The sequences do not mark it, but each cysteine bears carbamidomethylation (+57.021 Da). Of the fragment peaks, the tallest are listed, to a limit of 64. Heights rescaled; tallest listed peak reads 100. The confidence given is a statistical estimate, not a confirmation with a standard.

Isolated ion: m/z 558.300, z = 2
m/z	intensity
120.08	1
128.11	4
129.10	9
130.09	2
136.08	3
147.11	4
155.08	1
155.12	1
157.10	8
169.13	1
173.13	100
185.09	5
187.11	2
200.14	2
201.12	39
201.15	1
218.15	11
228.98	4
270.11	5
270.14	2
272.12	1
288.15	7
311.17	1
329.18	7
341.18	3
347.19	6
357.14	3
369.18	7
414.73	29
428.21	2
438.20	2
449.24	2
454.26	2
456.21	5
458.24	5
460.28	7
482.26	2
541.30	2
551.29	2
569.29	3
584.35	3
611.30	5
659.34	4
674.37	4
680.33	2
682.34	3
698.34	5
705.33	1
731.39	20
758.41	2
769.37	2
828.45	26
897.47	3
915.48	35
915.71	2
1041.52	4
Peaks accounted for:
m/z 129.10: y1-H2O
m/z 130.09: y1-NH3
m/z 147.11: y1
m/z 155.08: int(PG)
m/z 157.10: int(SP-CO)
m/z 173.13: a2
m/z 185.09: int(SP)
m/z 187.11: int(VS)
m/z 200.14: y2-H2O
m/z 201.12: b2
m/z 218.15: y2
m/z 270.11: int(PGD)
m/z 270.14: b3-H2O
m/z 288.15: b3
m/z 329.18: y3-H2O
m/z 341.18: int(VSPG)
m/z 347.19: y3
m/z 357.14: int(SPGD)
m/z 369.18: int(PGDV)
m/z 414.73: y8(2+)
m/z 449.24: y9-H2O(2+)
m/z 458.24: y9(2+)
m/z 460.28: y4
m/z 482.26: int(PGDVI)
m/z 611.30: int(PGDVIE)
m/z 674.37: y6
m/z 731.39: y7
m/z 828.45: y8
m/z 897.47: y9-H2O
m/z 915.48: y9
Putative peptide: TVSPGDVIEAK
Confidence in the match: high
Modifications: none | Chemical formula: C48H82N12O18 | Residues the ladder does not order: T1-V2, D6-V7

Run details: Digest: trypsin. Instrument: Orbitrap Exploris 480, HCD.